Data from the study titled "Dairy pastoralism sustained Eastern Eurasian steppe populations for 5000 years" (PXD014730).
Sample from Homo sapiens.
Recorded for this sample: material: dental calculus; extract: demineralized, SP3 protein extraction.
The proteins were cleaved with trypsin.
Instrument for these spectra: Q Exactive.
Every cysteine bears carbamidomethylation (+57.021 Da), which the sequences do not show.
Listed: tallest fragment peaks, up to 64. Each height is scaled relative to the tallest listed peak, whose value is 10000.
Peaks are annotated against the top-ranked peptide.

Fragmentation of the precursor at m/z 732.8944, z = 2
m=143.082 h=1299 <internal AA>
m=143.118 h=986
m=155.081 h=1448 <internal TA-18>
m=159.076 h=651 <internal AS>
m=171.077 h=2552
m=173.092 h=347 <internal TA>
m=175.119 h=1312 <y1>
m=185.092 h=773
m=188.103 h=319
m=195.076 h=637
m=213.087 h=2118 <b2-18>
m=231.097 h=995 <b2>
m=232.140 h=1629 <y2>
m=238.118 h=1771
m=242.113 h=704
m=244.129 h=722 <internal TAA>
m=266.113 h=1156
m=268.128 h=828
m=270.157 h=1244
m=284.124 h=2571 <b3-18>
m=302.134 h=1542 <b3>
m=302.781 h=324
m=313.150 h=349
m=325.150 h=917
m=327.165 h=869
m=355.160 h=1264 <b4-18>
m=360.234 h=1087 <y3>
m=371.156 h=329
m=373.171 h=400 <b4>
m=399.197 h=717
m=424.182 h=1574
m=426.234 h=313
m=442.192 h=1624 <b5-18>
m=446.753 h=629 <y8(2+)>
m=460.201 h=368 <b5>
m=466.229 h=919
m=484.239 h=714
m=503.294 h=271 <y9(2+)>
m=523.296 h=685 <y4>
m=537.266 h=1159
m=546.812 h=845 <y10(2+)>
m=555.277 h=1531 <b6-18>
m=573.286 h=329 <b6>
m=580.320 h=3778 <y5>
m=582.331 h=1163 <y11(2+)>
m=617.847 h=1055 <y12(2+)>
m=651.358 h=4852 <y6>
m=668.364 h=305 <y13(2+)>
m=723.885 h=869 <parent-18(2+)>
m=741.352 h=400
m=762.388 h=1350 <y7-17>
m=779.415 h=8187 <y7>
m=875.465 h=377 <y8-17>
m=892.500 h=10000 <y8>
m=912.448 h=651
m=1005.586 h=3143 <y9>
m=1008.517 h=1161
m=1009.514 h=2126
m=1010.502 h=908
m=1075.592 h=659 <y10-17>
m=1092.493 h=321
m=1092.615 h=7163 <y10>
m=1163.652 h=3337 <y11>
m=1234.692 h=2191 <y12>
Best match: ETAASLLQAGYKGR - confident
Mods: none; Calculated mass: 1463.7732 Da; Matched intensity: 74%; Bond coverage: 13 of 13; Protein: Prothrombin (F2, P00734); Protein positions: 487-500; Observed mass: 1463.774 Da